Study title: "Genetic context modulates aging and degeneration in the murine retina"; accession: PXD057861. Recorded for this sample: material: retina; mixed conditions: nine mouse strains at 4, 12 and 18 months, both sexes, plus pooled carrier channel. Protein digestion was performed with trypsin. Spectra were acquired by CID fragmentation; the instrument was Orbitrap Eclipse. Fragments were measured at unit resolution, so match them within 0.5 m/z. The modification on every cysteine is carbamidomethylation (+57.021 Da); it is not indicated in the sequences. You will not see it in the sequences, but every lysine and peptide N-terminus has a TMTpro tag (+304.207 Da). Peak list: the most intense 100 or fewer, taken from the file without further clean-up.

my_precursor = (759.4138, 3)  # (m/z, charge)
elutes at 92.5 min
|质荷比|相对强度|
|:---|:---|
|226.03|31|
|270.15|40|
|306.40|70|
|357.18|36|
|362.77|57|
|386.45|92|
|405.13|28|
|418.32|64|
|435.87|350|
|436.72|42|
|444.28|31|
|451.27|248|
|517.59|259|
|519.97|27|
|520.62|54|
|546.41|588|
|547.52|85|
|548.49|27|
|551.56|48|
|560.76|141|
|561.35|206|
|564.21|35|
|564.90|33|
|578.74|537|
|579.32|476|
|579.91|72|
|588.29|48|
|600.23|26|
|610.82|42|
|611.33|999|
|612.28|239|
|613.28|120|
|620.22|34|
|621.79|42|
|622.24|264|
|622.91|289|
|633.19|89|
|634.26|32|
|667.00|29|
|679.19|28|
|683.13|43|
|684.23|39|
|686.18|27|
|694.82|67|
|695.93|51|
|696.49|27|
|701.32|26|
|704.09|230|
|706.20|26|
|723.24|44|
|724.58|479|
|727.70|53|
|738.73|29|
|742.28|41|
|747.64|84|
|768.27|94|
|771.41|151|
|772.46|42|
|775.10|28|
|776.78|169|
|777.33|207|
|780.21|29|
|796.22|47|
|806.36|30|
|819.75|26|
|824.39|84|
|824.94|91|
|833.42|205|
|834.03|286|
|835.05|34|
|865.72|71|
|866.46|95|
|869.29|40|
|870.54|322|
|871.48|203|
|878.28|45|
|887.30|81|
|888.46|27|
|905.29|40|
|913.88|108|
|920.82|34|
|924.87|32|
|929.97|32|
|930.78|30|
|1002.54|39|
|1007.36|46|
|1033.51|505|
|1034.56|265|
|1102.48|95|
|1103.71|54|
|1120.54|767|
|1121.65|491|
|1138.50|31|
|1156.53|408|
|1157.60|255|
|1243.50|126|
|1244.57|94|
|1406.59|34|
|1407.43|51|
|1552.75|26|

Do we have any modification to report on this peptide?
None.

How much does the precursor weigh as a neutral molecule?
Using (m/z − 1.00728) × 3, the mass is 2275.220 Da.

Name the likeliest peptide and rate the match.
LQPQVYSPGDYICK - 99%

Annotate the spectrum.
611.33 y2, 1120.54 b7, 546.41 b2, 578.74 y7^2+, 1033.51 b6, 1121.65 b7 isotope, 724.58 y3, 1156.53 y7, 435.87 b5^2+, 870.54 b5, 1034.56 b6 isotope, 622.24 y8^2+, 1157.60 y7 isotope, 451.27 y1, 612.28 y2 isotope, 704.09 y9^2+, 777.33 b11^2+, 833.42 b12^2+, 871.48 b5 isotope, 771.41 b4, 560.76 b7^2+, 1243.50 y8, 913.88 b13^2+, 1244.57 y8 isotope, 386.45 b4^2+, 547.52 b2 isotope, 824.39 b12-H2O^2+, 887.30 y4, 418.32 b1, 772.46 b4 isotope, 1002.54 y5, 1406.59 y9, 929.97 y13^2+, 888.46 y4 isotope, 1552.75 b11

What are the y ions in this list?
y1, y2, y3, y4, y5, y7, y8, y9 and y13.

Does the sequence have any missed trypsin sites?
None were missed.

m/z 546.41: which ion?
That's b2 at m/z 546.41, in other words the first 2 residues (LQ), charge 1+.